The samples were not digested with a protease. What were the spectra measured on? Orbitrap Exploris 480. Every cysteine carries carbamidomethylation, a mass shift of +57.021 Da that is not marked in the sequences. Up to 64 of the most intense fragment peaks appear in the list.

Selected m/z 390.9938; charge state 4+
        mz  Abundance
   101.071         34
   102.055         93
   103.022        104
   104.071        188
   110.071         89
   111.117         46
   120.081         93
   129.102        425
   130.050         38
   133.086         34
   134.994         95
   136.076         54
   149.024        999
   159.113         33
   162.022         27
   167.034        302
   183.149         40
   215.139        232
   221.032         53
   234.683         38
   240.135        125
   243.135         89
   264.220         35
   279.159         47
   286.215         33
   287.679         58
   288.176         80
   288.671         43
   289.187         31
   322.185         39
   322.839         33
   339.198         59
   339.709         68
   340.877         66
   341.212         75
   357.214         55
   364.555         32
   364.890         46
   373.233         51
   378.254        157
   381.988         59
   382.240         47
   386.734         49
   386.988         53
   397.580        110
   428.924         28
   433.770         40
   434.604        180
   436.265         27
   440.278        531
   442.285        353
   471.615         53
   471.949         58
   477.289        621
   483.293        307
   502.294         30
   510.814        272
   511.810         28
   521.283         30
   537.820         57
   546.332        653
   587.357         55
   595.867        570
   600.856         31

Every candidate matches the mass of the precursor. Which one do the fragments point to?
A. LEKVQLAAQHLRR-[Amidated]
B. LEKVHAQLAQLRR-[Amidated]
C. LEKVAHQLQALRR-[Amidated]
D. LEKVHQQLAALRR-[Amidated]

Answer C: LEKVAHQLQALRR-[Amidated].

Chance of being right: 99%
Annotation: y6++ 378.254; y7++ 442.285; y8++ 510.814; y8+++ 340.877; y9++ 546.332; y9+++ 364.555; y10++ 595.867; y10+++ 397.580; y11+++ 440.278; y12+++ 483.293; b2 243.135; y7-NH3++ 433.770; y9-NH3++ 537.820; y10-NH3++ 587.357; a2 215.139; precursor-NH3++++ 386.734; internal-EKV 357.214; internal-KVAH 436.265; Q immonium 101.071; E immonium 102.055; H immonium 110.071; y8+++ M+1 341.212; precursor-NH3++++ M+1 386.988